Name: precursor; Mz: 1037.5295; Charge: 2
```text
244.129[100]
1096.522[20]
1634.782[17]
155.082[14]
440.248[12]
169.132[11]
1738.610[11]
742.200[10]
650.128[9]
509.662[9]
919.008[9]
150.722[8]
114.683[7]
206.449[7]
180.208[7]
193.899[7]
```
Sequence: IERPVGDEAEPVAEAAPVPGA (prob. 0.60)
Neutral mass: 2073.044 Da
Explained peaks: 244.129 = y3, 1096.522 = b10, 1634.782 = b16, 155.082 = internal-PG, 440.248 = y5

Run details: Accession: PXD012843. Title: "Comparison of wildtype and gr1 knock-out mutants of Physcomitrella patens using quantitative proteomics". The sample under study is from Physcomitrium patens. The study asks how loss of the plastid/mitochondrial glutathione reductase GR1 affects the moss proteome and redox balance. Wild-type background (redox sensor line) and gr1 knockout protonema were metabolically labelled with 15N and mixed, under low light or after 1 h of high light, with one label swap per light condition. Sample details: material: protonema; treatment: low light; mixed genotypes: wild type background (plastid roGFP2 sensor line) and gr1 knockout. Protein digestion was performed with trypsin. Run on Q Exactive, fragmented with HCD.